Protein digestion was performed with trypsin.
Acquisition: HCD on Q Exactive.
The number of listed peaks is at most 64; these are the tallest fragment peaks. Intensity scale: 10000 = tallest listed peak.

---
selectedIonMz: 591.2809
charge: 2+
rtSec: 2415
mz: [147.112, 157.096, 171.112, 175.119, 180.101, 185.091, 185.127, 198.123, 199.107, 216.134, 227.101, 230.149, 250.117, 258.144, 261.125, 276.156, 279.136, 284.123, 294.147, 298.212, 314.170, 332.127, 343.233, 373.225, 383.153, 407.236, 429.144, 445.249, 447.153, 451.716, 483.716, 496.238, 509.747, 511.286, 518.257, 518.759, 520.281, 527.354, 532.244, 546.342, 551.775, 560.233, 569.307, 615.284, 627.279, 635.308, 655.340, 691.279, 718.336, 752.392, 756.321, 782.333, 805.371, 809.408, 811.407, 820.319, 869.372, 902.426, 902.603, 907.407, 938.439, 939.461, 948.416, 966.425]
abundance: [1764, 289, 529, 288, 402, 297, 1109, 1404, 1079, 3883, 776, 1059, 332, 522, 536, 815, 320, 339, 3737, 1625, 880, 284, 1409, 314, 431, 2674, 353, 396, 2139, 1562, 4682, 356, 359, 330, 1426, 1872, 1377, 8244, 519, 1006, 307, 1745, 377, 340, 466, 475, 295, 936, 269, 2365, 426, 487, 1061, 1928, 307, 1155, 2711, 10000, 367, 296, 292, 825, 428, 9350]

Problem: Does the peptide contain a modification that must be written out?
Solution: Yes. Modification(s): oxidation on M5.

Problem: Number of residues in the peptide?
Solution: The peptide is 10 residues long.

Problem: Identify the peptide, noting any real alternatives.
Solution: SKPSM[Oxidation]DLMEK
Assignment confidence: 0.99

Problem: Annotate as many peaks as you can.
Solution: y1 147.112, b2-H2O 198.123, b2-NH3 199.107, b2 216.134, y2-H2O 258.144, y2 276.156, int PSM[Oxidation] 332.127, int PSM[Oxidation]D 447.153, y8-CH4SO++ 451.716, y8++ 483.716, y4 520.281, int PSM[Oxidation]DL 560.233, y5 635.308, int PSM[Oxidation]DLM 691.279, y7-CH4SO 805.371, y7 869.372, y8-CH4SO 902.426, y8-H2O 948.416, y8 966.425